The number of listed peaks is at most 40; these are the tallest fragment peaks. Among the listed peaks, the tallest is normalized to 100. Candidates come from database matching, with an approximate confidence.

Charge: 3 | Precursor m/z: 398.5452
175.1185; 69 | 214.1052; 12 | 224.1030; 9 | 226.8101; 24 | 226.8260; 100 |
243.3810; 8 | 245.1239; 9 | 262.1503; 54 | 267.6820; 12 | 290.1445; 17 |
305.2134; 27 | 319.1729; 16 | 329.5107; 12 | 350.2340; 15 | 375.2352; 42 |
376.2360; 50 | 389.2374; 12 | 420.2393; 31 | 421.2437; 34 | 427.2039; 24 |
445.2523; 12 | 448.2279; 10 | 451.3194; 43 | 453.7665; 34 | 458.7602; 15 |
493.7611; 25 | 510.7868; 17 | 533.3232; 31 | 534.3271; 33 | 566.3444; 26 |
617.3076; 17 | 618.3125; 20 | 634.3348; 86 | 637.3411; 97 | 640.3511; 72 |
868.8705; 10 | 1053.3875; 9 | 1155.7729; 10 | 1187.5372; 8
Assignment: (+42.01)-MNIRPLHDR [99%]
Chemical formula: C50H84N18O14S
Precursor mass error: +0.2 ppm
Intensity explained: 26%
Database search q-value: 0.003
Measured neutral mass: 1192.614 Da
Peak labels:
mz,ion
637.3411,y5
175.1185,y1
453.7665,y7 2+
427.2039,y3
290.1445,y2
510.7868,y8 2+
319.1729,y5 2+
214.1052,y3 2+
445.2523,y7-NH3 2+

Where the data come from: Peptides were generated by digestion with trypsin. The mass spectrometer was Orbitrap Fusion Lumos.